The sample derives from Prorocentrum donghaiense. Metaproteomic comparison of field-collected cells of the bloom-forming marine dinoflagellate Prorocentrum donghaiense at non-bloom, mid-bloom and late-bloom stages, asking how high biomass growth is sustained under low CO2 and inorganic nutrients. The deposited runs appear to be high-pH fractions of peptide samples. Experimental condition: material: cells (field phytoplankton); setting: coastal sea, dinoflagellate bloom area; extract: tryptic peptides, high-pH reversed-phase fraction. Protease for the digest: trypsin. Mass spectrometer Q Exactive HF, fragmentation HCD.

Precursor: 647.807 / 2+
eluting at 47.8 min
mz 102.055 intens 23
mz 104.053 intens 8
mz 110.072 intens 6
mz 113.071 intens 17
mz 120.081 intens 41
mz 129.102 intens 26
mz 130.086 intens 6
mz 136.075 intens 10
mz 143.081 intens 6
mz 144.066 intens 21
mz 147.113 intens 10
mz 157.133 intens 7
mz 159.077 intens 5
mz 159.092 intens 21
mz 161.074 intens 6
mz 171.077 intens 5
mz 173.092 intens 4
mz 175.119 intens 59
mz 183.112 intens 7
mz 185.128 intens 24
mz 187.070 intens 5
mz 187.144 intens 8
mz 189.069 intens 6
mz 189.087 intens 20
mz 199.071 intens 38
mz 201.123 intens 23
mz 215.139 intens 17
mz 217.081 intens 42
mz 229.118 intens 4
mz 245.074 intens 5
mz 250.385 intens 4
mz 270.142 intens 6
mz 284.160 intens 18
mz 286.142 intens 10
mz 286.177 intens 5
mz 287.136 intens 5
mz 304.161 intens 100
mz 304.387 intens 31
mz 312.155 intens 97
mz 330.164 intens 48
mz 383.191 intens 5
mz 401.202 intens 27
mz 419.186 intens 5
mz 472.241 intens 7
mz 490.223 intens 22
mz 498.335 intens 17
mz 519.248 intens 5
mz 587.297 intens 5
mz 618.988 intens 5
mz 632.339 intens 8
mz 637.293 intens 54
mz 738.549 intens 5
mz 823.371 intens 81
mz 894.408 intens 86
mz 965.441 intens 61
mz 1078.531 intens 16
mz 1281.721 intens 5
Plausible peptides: {"DTLAAWFADER": "99%"}
PTMs: none
Formula: C58H83N15O19
Theoretical neutral mass: 1293.5990 Da
Cleavages seen: 9 of 10
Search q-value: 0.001
From protein: HECT-type E3 ubiquitin transferase (PCOR1329_LOCUS37485, A0ABN9TD36)
Fragment ions:
- immonium E, 102.055
- immonium F, 120.081
- AA internal, 143.081
- LA-CO internal, 157.133
- AD-CO internal, 159.077
- immonium W, 159.092
- y1, 175.119
- LA internal, 185.128
- AD internal, 187.070
- TL-CO internal, 187.144
- a2, 189.087
- b2-H2O, 199.071
- TL internal, 215.139
- b2, 217.081
- DE internal, 245.074
- TLA internal, 286.177
- y2-NH3, 287.136
- y2, 304.161
- b3-H2O, 312.155
- b3, 330.164
- b4-H2O, 383.191
- b4, 401.202
- y3, 419.186
- b5, 472.241
- y4, 490.223
- y5, 637.293
- y6, 823.371
- y7, 894.408
- y8, 965.441
- y9, 1078.531